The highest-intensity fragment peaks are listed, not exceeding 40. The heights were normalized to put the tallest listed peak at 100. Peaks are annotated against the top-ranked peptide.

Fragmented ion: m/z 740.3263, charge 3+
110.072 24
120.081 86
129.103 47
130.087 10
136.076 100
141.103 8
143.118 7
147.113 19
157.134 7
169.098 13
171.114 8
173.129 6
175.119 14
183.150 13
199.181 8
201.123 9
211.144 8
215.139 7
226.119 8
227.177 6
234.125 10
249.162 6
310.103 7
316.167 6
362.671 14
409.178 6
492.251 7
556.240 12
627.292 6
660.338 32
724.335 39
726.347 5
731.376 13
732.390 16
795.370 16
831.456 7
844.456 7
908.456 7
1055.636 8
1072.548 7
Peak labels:
147.113,y1 +K
409.178,y3 +M[+15.9949]D
556.240,y4 +F
724.335,y6 +PA
362.671,y6²⁺
795.370,y7 +A
908.456,y8 +I
129.103,y1-H2O
130.087,y1-NH3
660.338,y6-CH4SO
731.376,y7-CH4SO
844.456,y8-CH4SO
141.103,internal-AP-CO
169.098,internal-AP
316.167,internal-PAF
120.081,immonium F
136.076,immonium Y
Hits:
- YDFDNTMGGFYIAPAFM[+15.9949]DK, 90%
Modified residues: oxidation on M17; Monoisotopic mass: 2217.9387 Da; Share of listed intensity explained: 68%; Bonds covered: 6 of 18; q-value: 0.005; Order not shown by the fragments: Y1-Y11, P14-A15, M17-D18

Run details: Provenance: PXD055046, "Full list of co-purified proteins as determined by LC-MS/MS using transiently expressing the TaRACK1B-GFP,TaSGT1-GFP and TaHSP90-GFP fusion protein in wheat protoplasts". The sample derives from Triticum aestivum. Experimental condition: material: protoplasts; genotype: transient expression of TaSGT1-GFP; treatment: bait TaSGT1-GFP; time: 16 h after transfection; extract: immunoprecipitation eluate. The peptides result from digestion with trypsin. Fragmented by HCD.